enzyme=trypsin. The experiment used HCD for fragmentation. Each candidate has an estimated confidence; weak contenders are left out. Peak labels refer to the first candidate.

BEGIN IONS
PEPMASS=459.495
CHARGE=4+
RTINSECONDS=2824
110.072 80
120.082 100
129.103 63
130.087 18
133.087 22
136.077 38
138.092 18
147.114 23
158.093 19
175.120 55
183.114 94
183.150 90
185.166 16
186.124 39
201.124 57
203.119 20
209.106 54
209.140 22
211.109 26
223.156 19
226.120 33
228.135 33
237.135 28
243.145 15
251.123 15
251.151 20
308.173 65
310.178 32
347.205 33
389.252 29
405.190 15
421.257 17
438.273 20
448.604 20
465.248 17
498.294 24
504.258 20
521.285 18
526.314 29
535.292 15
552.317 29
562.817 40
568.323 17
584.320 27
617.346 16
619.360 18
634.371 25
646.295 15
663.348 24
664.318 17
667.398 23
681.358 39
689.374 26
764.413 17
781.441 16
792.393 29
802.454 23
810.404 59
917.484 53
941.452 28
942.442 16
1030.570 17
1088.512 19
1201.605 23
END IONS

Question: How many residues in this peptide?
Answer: The peptide is 15 residues long.

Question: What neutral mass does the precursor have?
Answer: Using (m/z − 1.00728) × 4, the mass is 1833.951 Da.

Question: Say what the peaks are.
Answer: 147.114 -> y1, 310.178 -> y2, 438.273 -> y3, 552.317 -> y4, 681.358 -> y5, 810.404 -> y6, 941.452 -> y7, 1088.512 -> y8, 1201.605 -> y9, 228.135 -> b2, 634.371 -> b6, 129.103 -> y1-H2O, 130.087 -> y1-NH3, 663.348 -> y5-H2O, 792.393 -> y6-H2O, 211.109 -> b2-NH3, 617.346 -> b6-NH3, 308.173 -> VAH internal, 421.257 -> AHVL internal, 110.072 -> immonium H, 120.082 -> immonium F, 136.077 -> immonium Y

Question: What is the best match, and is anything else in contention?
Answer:
* LNVAHVLFMQ(+0.98)ENKYK: confident

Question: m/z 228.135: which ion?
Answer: Assignment for m/z 228.135: b2, i.e. the first 2 residues (LN), charge 1+.

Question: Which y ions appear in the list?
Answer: y1, y2, y3, y4, y5, y6, y7, y8 and y9.

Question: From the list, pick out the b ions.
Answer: b2 and b6.